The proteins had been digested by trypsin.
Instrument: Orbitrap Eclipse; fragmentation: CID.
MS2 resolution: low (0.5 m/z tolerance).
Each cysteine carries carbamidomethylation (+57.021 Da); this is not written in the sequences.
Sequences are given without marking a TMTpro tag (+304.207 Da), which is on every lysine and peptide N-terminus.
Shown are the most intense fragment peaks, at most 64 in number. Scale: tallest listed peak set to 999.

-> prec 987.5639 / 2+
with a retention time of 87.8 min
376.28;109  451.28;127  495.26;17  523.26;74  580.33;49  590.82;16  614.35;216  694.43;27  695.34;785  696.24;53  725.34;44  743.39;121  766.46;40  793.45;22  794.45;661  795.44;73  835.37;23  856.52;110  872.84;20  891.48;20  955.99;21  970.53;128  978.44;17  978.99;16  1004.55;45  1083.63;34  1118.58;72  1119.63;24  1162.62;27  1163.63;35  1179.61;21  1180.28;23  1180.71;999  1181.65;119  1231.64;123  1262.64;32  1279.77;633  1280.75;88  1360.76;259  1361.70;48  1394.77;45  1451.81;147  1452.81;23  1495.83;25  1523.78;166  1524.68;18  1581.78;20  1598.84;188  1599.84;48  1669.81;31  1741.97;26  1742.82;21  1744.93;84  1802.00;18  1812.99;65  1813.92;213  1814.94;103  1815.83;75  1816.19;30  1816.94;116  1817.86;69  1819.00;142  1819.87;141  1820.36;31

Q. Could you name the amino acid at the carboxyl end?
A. Lysine, K.

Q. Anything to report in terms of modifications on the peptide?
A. No, there is none to report.

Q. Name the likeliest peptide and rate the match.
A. AFGDVPLNLEYK
Match confidence: almost certain, 99%

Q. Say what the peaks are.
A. 451.28 = y1 | 614.35 = y2 | 743.39 = y3 | 856.52 = y4 | 970.53 = y5 | 1083.63 = y6 | 1180.71 = y7 | 1279.77 = y8 | 1394.77 = y9 | 1451.81 = y10 | 1598.84 = y11 | 376.28 = b1 | 523.26 = b2 | 580.33 = b3 | 695.34 = b4 | 794.45 = b5 | 891.48 = b6 | 1004.55 = b7 | 1118.58 = b8 | 1231.64 = b9 | 1360.76 = b10 | 1523.78 = b11 | 725.34 = y3-H2O | 1162.62 = y7-H2O | 1163.63 = y7-NH3 | 1262.64 = y8-NH3 | 495.26 = a2 | 766.46 = a5 | 1495.83 = a11 | 696.24 = b4 iso1 | 795.44 = b5 iso1 | 1119.63 = b8 iso1 | 1181.65 = y7 iso1 | 1280.75 = y8 iso1 | 1361.70 = b10 iso1 | 1452.81 = y10 iso1 | 1524.68 = b11 iso1 | 1599.84 = y11 iso1